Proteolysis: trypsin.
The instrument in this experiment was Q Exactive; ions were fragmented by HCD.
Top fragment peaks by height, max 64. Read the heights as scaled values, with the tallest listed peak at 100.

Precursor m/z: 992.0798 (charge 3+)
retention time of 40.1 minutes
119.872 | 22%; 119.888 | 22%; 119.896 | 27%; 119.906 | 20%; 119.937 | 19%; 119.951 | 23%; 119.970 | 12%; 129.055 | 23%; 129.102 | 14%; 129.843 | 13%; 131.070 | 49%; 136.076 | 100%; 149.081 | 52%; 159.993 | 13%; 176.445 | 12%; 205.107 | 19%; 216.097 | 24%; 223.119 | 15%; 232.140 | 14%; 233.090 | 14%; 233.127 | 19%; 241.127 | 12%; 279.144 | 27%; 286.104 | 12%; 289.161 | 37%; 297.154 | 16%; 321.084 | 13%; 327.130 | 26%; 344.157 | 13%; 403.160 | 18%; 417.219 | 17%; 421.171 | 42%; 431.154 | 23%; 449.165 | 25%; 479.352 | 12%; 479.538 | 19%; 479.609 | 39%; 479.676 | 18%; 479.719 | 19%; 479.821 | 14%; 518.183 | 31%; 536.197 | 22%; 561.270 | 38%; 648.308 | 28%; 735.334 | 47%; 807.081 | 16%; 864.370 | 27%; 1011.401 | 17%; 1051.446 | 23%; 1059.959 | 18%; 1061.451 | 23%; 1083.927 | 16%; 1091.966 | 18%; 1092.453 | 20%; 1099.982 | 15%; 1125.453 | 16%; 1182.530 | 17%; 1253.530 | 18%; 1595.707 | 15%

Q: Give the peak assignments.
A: 136.076 (immonium Y); 735.334 (y8); 421.171 (a4); 561.270 (y6); 289.161 (y3); 518.183 (b5-H2O); 648.308 (y7); 864.370 (y9); 449.165 (b4); 431.154 (b4-H2O); 1061.451 (y11-CH4SO); 536.197 (b5); 1091.966 (y20 2+); 1253.530 (y12); 1059.959 (y20-CH4SO 2+); 1011.401 (y10); 417.219 (y4); 1125.453 (y11); 232.140 (y2); 344.157 (internal-SQQ); 286.104 (b3)

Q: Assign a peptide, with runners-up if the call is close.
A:
1) (-17.03)-QSSYSQQPYNNQGQQQNM(+15.99)ESSGSQGGR, very high, 99%

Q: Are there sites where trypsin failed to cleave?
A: No, none.

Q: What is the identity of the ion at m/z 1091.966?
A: m/z 1091.966 corresponds to y20 2+, i.e. the last 20 residues (PYNNQGQQQNMESSGSQGGR), charge 2+.

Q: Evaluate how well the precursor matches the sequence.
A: The deviation from the calculated m/z of 992.0799 is -0.1 ppm.